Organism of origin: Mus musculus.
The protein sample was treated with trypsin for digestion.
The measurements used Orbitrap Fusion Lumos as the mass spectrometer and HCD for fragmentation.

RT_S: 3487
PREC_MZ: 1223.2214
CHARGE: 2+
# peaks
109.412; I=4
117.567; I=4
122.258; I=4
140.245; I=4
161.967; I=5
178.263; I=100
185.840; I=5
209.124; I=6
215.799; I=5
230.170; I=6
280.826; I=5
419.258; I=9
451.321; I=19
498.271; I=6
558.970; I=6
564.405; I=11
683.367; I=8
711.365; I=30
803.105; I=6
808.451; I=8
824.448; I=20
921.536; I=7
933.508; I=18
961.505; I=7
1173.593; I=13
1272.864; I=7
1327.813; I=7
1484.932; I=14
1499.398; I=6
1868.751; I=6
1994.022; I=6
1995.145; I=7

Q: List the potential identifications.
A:
* (tmtpro)-NYELHPDK(tmtpro)YILK(tmtpro) (99%)

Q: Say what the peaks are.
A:
419.258 b1
451.321 y1
564.405 y2
683.367 a3
711.365 b3
808.451 int PDK(tmtpro)Y
824.448 b4
921.536 int PDK(tmtpro)YI
933.508 a5
961.505 b5
1173.593 b7
1272.864 y5
1484.932 y7
1995.145 b11